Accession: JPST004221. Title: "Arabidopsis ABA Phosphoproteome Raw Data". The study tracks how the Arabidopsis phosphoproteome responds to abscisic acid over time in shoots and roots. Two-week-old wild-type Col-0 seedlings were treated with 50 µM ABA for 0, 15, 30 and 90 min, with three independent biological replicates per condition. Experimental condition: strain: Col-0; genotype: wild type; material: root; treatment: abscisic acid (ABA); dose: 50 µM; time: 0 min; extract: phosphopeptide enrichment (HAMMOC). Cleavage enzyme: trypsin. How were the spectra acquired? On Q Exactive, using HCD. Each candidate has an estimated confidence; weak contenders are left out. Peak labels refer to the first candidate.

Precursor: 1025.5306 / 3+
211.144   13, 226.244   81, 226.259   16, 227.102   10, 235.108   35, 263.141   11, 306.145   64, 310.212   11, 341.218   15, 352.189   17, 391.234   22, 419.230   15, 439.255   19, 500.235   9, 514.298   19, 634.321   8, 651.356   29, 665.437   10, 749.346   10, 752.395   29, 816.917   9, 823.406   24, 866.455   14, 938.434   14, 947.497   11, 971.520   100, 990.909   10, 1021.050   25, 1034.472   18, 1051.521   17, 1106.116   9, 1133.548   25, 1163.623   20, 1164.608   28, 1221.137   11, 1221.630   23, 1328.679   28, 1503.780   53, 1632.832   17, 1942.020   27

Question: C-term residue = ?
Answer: The residue is arginine (R).

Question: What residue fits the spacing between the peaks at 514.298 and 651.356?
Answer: The gap is 137.058, which matches histidine (H), residue mass 137.059.

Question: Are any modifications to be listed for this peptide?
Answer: Yes, it has deamidation on N8.

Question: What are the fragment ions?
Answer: y4 at 514.30 | y5 +H at 651.36 | y7 +GD at 823.41 | y8 +D at 938.43 | y9 +L at 1051.52 | y10 +L at 1164.61 | y13 +PEI at 1503.78 | y13^2+ at 752.40 | y14 +E at 1632.83 | y14^2+ at 816.92 | y15^2+ +V at 866.46 | y17 +PI at 1942.02 | y17^2+ at 971.52 | y18^2+ +V at 1021.05 | y20^2+ +GL at 1106.12 | y21^2+ +N[Deamidated] at 1163.62 | y22^2+ +D at 1221.14 | y24^2+ +SQ at 1328.68 | y26^3+ +AI at 947.50 | b2 +YA at 235.11 | b3 +A at 306.15 | b4 +I at 419.23 | b6 +SQ at 634.32 | b7 +D at 749.35 | b10 +N[Deamidated]GL at 1034.47 | b11 +V at 1133.55 | a4 at 391.23 | int(PI) at 211.14 | int(EP) at 227.10 | int(LVP) at 310.21 | int(PIVE) at 439.26 | y22^2+ isotope at 1221.63

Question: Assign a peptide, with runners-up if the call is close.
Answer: YAAISQDN[Deamidated]GLVPIVEPEILLDGDHPIER
Conf.: secure